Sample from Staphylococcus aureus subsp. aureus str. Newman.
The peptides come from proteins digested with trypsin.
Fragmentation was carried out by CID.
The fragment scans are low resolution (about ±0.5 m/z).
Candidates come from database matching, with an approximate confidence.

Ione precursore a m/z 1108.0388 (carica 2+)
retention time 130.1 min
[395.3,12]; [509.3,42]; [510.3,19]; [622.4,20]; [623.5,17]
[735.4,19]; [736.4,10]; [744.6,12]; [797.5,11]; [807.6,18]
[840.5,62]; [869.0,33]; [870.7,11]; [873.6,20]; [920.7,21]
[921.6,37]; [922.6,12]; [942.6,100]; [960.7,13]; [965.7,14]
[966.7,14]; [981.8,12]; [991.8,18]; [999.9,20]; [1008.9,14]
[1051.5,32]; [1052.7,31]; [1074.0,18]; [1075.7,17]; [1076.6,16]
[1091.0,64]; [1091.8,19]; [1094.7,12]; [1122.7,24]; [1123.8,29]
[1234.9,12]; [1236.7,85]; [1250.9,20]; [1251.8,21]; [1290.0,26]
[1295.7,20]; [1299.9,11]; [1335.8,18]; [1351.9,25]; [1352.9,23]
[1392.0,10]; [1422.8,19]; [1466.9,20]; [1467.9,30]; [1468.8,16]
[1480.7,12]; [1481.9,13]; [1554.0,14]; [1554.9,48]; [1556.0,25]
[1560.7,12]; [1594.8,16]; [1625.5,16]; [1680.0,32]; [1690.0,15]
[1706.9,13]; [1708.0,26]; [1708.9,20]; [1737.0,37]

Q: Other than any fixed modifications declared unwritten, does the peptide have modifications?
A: The answer is no.

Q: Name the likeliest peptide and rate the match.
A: VTFENASDTQAMNALINFTK, 99%

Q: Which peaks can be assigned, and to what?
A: 395.3 y3 | 509.3 y4 | 622.4 y5 | 735.4 y6 | 920.7 y8 | 1051.5 y9 | 1122.7 y10 | 1250.9 y11 | 1351.9 y12 | 1466.9 y13 | 1554.0 y14 | 965.7 b9 | 1295.7 b12 | 1480.7 b14 | 1706.9 b16 | 1075.7 b10-18 | 1690.0 b16-17 | 510.3 y4 iso1 | 736.4 y6 iso1 | 1352.9 y12 iso1 | 1481.9 b14 iso1